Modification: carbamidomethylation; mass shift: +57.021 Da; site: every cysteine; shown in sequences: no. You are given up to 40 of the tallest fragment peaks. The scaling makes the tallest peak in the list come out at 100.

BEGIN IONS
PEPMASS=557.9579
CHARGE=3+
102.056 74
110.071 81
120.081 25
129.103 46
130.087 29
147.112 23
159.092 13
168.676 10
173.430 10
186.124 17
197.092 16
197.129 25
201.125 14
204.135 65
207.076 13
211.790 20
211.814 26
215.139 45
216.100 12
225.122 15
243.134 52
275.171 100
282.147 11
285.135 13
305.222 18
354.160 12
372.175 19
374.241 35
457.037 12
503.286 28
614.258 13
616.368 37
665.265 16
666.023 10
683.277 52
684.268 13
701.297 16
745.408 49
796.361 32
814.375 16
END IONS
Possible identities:
  [Acetyl]-EAFHSSILELEVAGK 0.85
Chemical formula: C75H118N18O25; Calculated mass: 1670.8516 Da; Precursor error: +0.2 ppm; Share of listed intensity explained: 79%; Measured neutral mass: 1670.852 Da
Labelled peaks: 102.056 (imm. E), 110.071 (imm. H), 120.081 (imm. F), 129.103 (y1-H2O), 130.087 (y1-NH3), 147.112 (y1), 186.124 (y2-H2O), 201.125 (int. SI), 204.135 (y2), 215.139 (int. LE-CO), 225.122 (int. LE-H2O), 243.134 (int. LE), 275.171 (y3), 285.135 (int. FH), 372.175 (int. ELE), 374.241 (y4), 503.286 (y5), 614.258 (b5), 616.368 (y6), 683.277 (b6-H2O), 701.297 (b6), 745.408 (y7), 796.361 (b7-H2O), 814.375 (b7)

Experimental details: Sampled organism(s): Cupriavidus necator H16. Conditions of this sample: strain: Re2058/pCB113 (derived from H16); material: promoter pull-down eluate from crude protein extract; medium: mineral salts medium with canola oil and urea; treatment: promoter DNA pull-down. The enzyme used for digestion was trypsin. Tandem mass spectra were obtained on Q Exactive HF. The software merged each recognised isotope cluster into one peak at charge 1.